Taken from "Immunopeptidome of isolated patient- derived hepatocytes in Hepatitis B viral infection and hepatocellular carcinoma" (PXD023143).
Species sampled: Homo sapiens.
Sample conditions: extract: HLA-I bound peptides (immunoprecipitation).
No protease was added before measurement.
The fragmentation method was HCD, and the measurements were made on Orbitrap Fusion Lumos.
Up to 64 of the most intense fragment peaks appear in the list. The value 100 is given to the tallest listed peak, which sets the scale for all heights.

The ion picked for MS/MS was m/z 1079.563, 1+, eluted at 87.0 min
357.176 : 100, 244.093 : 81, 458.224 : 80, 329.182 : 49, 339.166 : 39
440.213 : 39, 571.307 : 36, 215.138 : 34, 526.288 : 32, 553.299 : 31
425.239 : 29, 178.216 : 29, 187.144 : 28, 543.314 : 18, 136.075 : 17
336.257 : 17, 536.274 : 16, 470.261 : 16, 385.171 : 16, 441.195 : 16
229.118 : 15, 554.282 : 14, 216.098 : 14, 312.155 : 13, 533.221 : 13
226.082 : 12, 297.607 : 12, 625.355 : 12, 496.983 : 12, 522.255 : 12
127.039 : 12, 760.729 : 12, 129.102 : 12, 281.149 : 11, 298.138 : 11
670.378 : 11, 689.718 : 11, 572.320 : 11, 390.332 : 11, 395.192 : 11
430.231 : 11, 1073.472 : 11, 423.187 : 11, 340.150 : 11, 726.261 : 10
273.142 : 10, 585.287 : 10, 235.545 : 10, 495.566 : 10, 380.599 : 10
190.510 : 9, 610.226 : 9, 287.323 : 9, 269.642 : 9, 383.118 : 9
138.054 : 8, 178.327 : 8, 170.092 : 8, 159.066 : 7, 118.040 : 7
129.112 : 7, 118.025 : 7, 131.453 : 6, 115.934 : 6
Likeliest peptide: TLNELVEYV (likely); or TLNELVDYI (long shot); or ITNEIVDYI (long shot)
More than one peptide fits the precursor and some of the fragments.
Measured neutral mass: 1078.556 Da
Fragment annotation (best match): y(2) at 281.149 | b(2) at 215.138 | b(3) at 329.182 | b(4) at 458.224 | b(5) at 571.307 | b(6) at 670.378 | b(4)-H2O at 440.213 | b(4)-NH3 at 441.195 | b(5)-H2O at 553.299 | b(5)-NH3 at 554.282 | a(2) at 187.144 | a(4) at 430.231 | a(5) at 543.314 | int. LNE-H2O at 339.166 | int. LNE at 357.176 | int. LNEL at 470.261 | imm(Y) at 136.075